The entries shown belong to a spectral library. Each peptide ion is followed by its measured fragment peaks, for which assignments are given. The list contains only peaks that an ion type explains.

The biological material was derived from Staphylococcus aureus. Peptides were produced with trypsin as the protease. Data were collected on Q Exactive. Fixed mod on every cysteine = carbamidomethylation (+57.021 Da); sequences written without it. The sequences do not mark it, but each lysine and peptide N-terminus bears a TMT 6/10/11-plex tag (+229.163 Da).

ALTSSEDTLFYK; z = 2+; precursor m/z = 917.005
MZ 120.081 | intensity 7 | ion immonium F
MZ 136.076 | intensity 9 | ion immonium Y
MZ 230.170 | intensity 100 | ion tag ion
MZ 273.212 | intensity 20 | ion a1
MZ 301.207 | intensity 46 | ion b1
MZ 376.275 | intensity 51 | ion y1
MZ 386.296 | intensity 10 | ion a2
MZ 414.291 | intensity 30 | ion b2
MZ 515.338 | intensity 19 | ion b3
MZ 539.339 | intensity 32 | ion y2
MZ 602.371 | intensity 9 | ion b4
MZ 686.406 | intensity 26 | ion y3
MZ 689.402 | intensity 7 | ion b5
MZ 799.492 | intensity 8 | ion y4
MZ 818.444 | intensity 7 | ion b6
MZ 933.471 | intensity 27 | ion b7
MZ 1015.566 | intensity 7 | ion y6
MZ 1034.520 | intensity 17 | ion b8
MZ 1147.604 | intensity 13 | ion b9
MZ 1294.673 | intensity 10 | ion b10
MZ 1419.715 | intensity 6 | ion y10
ID confidence: confident, 99%

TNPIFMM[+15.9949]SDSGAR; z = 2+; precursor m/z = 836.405
MZ 158.092 | intensity 9 | ion y1-NH3
MZ 175.119 | intensity 26 | ion y1
MZ 230.170 | intensity 55 | ion tag ion
MZ 303.177 | intensity 7 | ion y3
MZ 303.223 | intensity 17 | ion a1
MZ 331.218 | intensity 32 | ion b1
MZ 373.183 | intensity 9 | ion y4-NH3
MZ 390.209 | intensity 100 | ion y4
MZ 417.266 | intensity 21 | ion a2
MZ 505.236 | intensity 7 | ion y5
MZ 542.313 | intensity 12 | ion b3
MZ 592.269 | intensity 8 | ion y6
MZ 627.402 | intensity 17 | ion a4
MZ 655.397 | intensity 28 | ion b4
MZ 774.470 | intensity 15 | ion a5
MZ 802.466 | intensity 22 | ion b5
MZ 804.405 | intensity 32 | ion parent-CH4SO++
MZ 806.344 | intensity 8 | ion y8-CH4SO
MZ 933.506 | intensity 11 | ion b6
MZ 953.414 | intensity 14 | ion y9-CH4SO
MZ 1163.551 | intensity 21 | ion y11-CH4SO
MZ 1218.604 | intensity 8 | ion b9-CH4SO
MZ 1277.594 | intensity 9 | ion y12-CH4SO
ID confidence: probable, 95%

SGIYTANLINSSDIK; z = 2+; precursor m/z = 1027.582
MZ 230.170 | intensity 66 | ion tag ion
MZ 289.207 | intensity 6 | ion a1
MZ 317.202 | intensity 16 | ion b1
MZ 374.224 | intensity 29 | ion b2
MZ 376.276 | intensity 59 | ion y1
MZ 459.313 | intensity 36 | ion a3
MZ 487.308 | intensity 58 | ion b3
MZ 489.359 | intensity 100 | ion y2
MZ 604.386 | intensity 14 | ion y3
MZ 622.376 | intensity 12 | ion a4
MZ 650.371 | intensity 45 | ion b4
MZ 691.418 | intensity 15 | ion y4
MZ 723.423 | intensity 9 | ion a5
MZ 733.408 | intensity 6 | ion b5-H2O
MZ 751.418 | intensity 37 | ion b5
MZ 778.450 | intensity 24 | ion y5
MZ 794.461 | intensity 7 | ion a6
MZ 804.442 | intensity 5 | ion b6-H2O
MZ 822.456 | intensity 27 | ion b6
MZ 875.467 | intensity 6 | ion y6-NH3
MZ 892.493 | intensity 46 | ion y6
MZ 908.503 | intensity 7 | ion a7
MZ 936.498 | intensity 59 | ion b7
MZ 1005.577 | intensity 35 | ion y7
MZ 1021.588 | intensity 10 | ion a8
MZ 1049.583 | intensity 47 | ion b8
MZ 1118.662 | intensity 14 | ion y8
MZ 1162.667 | intensity 27 | ion b9
MZ 1232.705 | intensity 19 | ion y9
MZ 1276.709 | intensity 13 | ion b10
MZ 1303.741 | intensity 19 | ion y10
MZ 1404.788 | intensity 18 | ion y11
MZ 1565.802 | intensity 30 | ion b13
MZ 1567.853 | intensity 17 | ion y12
MZ 1678.885 | intensity 7 | ion b14
ID confidence: confident, 99%

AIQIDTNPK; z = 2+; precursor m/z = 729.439
MZ 230.170 | intensity 56 | ion tag ion
MZ 242.149 | intensity 4 | ion internal IQ
MZ 273.212 | intensity 17 | ion a1
MZ 301.207 | intensity 54 | ion b1
MZ 376.275 | intensity 10 | ion y1
MZ 386.296 | intensity 12 | ion a2
MZ 414.291 | intensity 36 | ion b2
MZ 473.328 | intensity 100 | ion y2
MZ 514.354 | intensity 7 | ion a3
MZ 542.349 | intensity 48 | ion b3
MZ 570.344 | intensity 3 | ion y3-NH3
MZ 587.371 | intensity 13 | ion y3
MZ 627.438 | intensity 6 | ion a4
MZ 655.433 | intensity 17 | ion b4
MZ 688.418 | intensity 39 | ion y4
MZ 720.434 | intensity 7 | ion parent-H2O++
MZ 770.460 | intensity 47 | ion b5
MZ 803.445 | intensity 22 | ion y5
MZ 843.512 | intensity 2 | ion a6
MZ 853.496 | intensity 2 | ion b6-H2O
MZ 871.508 | intensity 13 | ion b6
MZ 916.529 | intensity 17 | ion y6
MZ 957.555 | intensity 8 | ion a7
MZ 967.540 | intensity 5 | ion b7-H2O
MZ 985.550 | intensity 31 | ion b7
MZ 1026.576 | intensity 3 | ion y7-H2O
MZ 1044.587 | intensity 15 | ion y7
MZ 1157.672 | intensity 11 | ion y8
ID confidence: confident, 99%